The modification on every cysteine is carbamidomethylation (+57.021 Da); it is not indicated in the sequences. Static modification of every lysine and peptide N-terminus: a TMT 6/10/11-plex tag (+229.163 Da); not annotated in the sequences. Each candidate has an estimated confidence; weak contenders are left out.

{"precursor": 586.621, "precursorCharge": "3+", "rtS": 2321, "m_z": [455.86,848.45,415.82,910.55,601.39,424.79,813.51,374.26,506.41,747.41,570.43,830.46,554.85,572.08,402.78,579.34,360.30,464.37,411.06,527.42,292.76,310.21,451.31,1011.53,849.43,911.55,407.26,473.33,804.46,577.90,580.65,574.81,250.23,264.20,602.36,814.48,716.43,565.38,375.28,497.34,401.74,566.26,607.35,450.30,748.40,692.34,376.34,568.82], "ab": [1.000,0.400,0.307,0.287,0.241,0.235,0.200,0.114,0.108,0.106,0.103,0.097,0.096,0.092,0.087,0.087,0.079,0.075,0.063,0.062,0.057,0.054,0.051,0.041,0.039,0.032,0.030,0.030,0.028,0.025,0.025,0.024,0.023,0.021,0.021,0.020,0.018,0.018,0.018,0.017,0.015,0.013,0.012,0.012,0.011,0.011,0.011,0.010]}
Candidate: CHGYTPPDPESLR
Match confidence: 0.99
Modifications: only the fixed ones
Intensity explained: 81%
Bonds covered: 7 of 12
Protein: YEATS domain-containing protein 2 (YEATS2, Q9ULM3)
Location: 1232-1244
Species: Homo sapiens
Order taken from the database: C1-H2, P9-R13
Fragment annotation:
- b2++, 264.20
- b3++, 292.76
- b4++, 374.26
- y7++, 407.26
- b5-H2O++, 415.82
- b5++, 424.79
- y8++, 455.86
- b6-H2O++, 464.37
- b6++, 473.33
- y9++, 506.41
- b2+, 527.42
- b8-H2O++, 570.43
- precursor-H2O+++, 580.65
- y5+, 601.39
- y5+ isotope, 602.36
- y6+, 716.43
- b4+, 747.41
- b4+ isotope, 748.40
- y7+, 813.51
- y7+ isotope, 814.48
- b5-H2O+, 830.46
- b5+, 848.45
- b5+ isotope, 849.43
- y8+, 910.55
- y8+ isotope, 911.55
- y9+, 1011.53

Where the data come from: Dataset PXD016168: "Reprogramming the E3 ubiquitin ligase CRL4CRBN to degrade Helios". Organism: Homo sapiens. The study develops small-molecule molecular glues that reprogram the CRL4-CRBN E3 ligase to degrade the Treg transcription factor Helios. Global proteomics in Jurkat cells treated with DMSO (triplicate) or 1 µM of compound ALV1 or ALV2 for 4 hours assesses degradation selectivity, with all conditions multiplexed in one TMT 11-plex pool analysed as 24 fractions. Sample conditions: run type: fraction series; strain: Jurkat; material: cells; health: T-cell acute lymphoblastic leukemia cell line; time: 4 hours; tmt channels: vehicle (DMSO) x3, ALV1 1 µM, ALV2 1 µM; fraction: 15. Protein cleavage by trypsin. These are CID spectra acquired on Orbitrap Fusion Lumos. Fragment tolerance: 0.5 m/z.